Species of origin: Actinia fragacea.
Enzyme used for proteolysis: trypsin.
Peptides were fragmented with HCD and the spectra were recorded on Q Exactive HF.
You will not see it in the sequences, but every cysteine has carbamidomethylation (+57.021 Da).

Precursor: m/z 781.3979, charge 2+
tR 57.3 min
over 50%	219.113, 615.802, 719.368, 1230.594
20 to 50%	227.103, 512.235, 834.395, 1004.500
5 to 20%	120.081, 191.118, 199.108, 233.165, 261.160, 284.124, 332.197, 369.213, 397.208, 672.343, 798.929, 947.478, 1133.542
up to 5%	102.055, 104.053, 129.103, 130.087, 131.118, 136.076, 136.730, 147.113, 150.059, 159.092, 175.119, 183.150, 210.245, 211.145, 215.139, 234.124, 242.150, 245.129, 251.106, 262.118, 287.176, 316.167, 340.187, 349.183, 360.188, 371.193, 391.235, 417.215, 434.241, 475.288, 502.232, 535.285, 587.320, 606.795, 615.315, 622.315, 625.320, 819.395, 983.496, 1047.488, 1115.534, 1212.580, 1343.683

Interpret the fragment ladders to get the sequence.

Neutral mass 1560.781 Da (precursor m/z 781.3979, 2+).

From the C-terminus, the y series, with water plus one proton (19.018) as its origin:
y1 175.119: +156.101 = R
y3 349.183: +174.064 = tentatively S + S
y5 535.285: +186.102 = a gap (could be S + V, in either order)
y6 622.315: +87.030 = S
y7 719.368: +97.053 = P
y8 834.395: +115.027 = D
y9 947.478: +113.083 = L/I
y10 1004.500: +57.022 = G
y11 1133.542: +129.042 = E
y12 1230.594: +97.052 = P
y13 1343.683: +113.089 = L/I
Intact peptide (MH+) less the final y ion: 218.11 = a gap (could be A + F, in either order)

Stepping through the b ions from the N-terminus, beginning from a proton (1.007):
b2 219.113: +218.106 = a gap (could be A + F, in either order)
b3 332.197: +113.084 = L/I
b? 615.315: +283.118 = a gap (could be P + W, in either order)

So far the sequence reads {218.106}LPEGLDPS{186.102}{174.064}R, with masses in place of the unread parts. I and L are not distinguished.

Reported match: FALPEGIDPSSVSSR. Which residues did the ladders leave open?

FA accounts for the 218.106 gap (calc. 218.106).
SV accounts for the 186.102 gap (calc. 186.100).
SS accounts for the 174.064 gap (calc. 174.064).
Its calculated mass is 1560.778 Da, and the precursor gives 1560.781.

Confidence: confident
Peak annotations: y1 at 175.119, y3 at 349.183, y5 at 535.285, y6 at 622.315, y7 at 719.368, y7^2 at 360.188, y8 at 834.395, y9 at 947.478, y10 at 1004.500, y11 at 1133.542, y12 at 1230.594, y12^2 at 615.802, y13 at 1343.683, y13^2 at 672.343, b2 at 219.113, b3 at 332.197, b6 at 615.315, y11-H2O at 1115.534, y12-H2O at 1212.580, y12-H2O^2 at 606.795, a2 at 191.118, a6 at 587.320, internal-LP-CO at 183.150, internal-PE-CO at 199.108, internal-LP at 211.145, internal-PE at 227.103, internal-PEG at 284.124, internal-LPE at 340.187, internal-PSSV at 371.193, internal-LPEG at 397.208, internal-PEGID at 512.235, imm. E at 102.055, imm. F at 120.081